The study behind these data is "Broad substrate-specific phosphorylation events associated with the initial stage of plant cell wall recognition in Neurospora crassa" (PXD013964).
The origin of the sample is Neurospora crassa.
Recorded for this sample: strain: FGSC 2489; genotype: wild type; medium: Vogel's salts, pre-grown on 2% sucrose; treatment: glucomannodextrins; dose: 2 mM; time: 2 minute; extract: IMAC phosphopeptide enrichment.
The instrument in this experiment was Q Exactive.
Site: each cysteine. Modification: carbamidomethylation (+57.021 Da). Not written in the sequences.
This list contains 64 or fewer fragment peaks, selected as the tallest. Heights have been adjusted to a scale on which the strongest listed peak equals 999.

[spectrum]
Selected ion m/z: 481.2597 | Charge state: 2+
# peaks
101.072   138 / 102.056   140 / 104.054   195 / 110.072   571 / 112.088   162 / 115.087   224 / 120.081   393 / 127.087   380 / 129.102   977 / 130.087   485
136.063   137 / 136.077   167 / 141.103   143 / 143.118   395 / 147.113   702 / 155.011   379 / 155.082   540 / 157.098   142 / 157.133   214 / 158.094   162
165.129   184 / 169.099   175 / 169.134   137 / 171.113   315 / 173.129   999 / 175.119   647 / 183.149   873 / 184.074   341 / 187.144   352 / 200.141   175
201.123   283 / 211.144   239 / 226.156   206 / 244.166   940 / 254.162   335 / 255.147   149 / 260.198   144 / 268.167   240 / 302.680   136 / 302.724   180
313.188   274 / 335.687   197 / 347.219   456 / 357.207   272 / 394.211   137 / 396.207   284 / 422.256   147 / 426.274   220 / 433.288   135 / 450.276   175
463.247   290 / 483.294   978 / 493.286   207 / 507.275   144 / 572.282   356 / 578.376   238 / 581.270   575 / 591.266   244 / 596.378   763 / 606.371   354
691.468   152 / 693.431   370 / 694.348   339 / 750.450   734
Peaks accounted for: 129.10: y1-H2O, 130.09: y1-NH3, 143.12: a2, 147.11: y1, 171.11: b2, 226.16: y2-H2O, 244.17: y2, 268.17: b3, 347.22: y7-H3PO4^2, 396.21: y7^2, 426.27: y4-H3PO4, 483.29: y5-H3PO4, 581.27: y5, 596.38: y6-H3PO4, 693.43: y7-H3PO4, 694.35: y6, 750.45: y8-H3PO4
ID: IGPIGS(ph)IPK
Reliability: 99%
Modified residues: phosphorylation on S6
Calculated mass: 960.5045 Da
Mass error: +0.3 ppm
Cleavages seen: 5 of 8
Order taken from the database: I1-G2, G5-I7